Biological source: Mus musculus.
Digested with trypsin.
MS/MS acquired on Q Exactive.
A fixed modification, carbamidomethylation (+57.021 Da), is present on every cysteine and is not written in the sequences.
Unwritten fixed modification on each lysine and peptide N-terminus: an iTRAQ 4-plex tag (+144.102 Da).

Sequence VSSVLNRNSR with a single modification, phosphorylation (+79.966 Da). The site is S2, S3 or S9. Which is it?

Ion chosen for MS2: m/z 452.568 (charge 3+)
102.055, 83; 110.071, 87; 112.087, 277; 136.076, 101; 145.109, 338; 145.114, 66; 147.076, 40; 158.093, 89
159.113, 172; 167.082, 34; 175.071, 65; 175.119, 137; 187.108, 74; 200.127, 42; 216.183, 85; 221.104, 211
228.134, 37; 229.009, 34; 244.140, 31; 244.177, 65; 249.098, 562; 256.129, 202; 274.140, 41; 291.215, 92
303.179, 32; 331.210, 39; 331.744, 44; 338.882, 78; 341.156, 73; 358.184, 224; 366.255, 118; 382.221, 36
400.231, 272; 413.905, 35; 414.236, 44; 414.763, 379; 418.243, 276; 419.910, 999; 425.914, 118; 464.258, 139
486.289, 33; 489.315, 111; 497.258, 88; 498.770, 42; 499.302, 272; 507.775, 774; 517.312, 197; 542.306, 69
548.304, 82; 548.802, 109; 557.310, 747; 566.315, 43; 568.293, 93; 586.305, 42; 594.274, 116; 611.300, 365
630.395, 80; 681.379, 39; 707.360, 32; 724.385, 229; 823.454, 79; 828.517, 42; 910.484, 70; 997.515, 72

What is seen for b3 at 418.243, b4 at 517.312 and b5 at 630.395 fits S9 and does not fit S3. Localization to S9 is in line with b3 at 418.243, b4 at 517.312 and b5 at 630.395; localization to S2 is not. The modification is placed on S9, which gives VSSVLNRNS[Phospho]R.

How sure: 0.99
Interpreted peaks: 175.119 -> y1; 244.177 -> b1; 331.210 -> b2; 418.243 -> b3; 517.312 -> b4; 630.395 -> b5; 158.093 -> y1-NH3; 244.140 -> y2-H3PO4; 358.184 -> y3-H3PO4; 464.258 -> y8-H3PO4^2+; 507.775 -> y9-H3PO4^2+; 400.231 -> b3-H2O; 499.302 -> b4-H2O; 542.306 -> b9-H3PO4^2+; 216.183 -> a1; 489.315 -> a4; 419.910 -> precursor-H3PO4^3+; 256.129 -> internal SSV-H2O; 274.140 -> internal SSV; 414.236 -> internal SVLN; 112.087 -> Imm-R-NH3; 145.109 -> tag ion